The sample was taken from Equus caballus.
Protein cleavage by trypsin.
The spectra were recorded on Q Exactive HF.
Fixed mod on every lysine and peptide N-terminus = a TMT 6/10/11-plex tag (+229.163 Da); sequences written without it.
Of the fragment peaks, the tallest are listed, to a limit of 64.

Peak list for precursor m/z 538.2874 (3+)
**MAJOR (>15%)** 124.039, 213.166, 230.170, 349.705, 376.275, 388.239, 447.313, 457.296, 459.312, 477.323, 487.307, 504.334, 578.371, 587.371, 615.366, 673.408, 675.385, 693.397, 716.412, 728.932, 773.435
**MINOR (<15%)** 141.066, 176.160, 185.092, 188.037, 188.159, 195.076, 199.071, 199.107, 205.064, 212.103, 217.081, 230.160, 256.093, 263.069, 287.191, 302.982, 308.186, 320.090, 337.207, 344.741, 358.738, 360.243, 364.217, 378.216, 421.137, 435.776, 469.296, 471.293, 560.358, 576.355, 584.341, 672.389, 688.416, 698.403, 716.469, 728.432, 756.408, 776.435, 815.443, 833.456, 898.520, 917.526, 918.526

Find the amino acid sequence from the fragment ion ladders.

The precursor's neutral mass is 1611.840 Da, given m/z 538.2874 and charge 3+.

y ions in order from the C-terminus, measured from water plus a proton (19.018):
y1 376.275: +357.257 = K(+229.16)
y2 477.323: +101.048 = T
y3 578.371: +101.048 = T
y4 693.397: +115.026 = D
Step from the last y ion to MH+: 919.45 = residues left unassigned

b ions: N-terminus first, starting mass one proton (1.007):
b1 287.191: +286.184 = G with the terminal +229.16
b2 388.239: +101.048 = T
b3 487.307: +99.068 = V
b4 615.366: +128.059 = Q
b5 716.412: +101.046 = T
b6 773.435: +57.023 = G

The complement of y 693.397 lies 147.02 from b 773.435: M(+15.99)

The matching sequence is GTVQTGM[+15.9949]DTTK, which has a calculated mass of 1611.854 Da.

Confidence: 99%
Explained peaks: 199.071: internal-DT-H2O; 205.064: internal-GM[+15.9949]; 217.081: internal-DT; 230.160: y2-H2O++; 230.170: tag ion; 263.069: internal-M[+15.9949]D; 287.191: b1; 320.090: internal-GM[+15.9949]D; 360.243: a2; 376.275: y1; 388.239: b2; 421.137: internal-TGM[+15.9949]D; 459.312: a3; 469.296: b3-H2O; 477.323: y2; 487.307: b3; 560.358: y3-H2O; 578.371: y3; 587.371: a4; 615.366: b4; 675.385: y4-H2O; 688.416: a5; 693.397: y4; 698.403: b5-H2O; 716.412: b5; 756.408: b6-NH3; 773.435: b6; 776.435: y5-CH4SO; 833.456: y6-CH4SO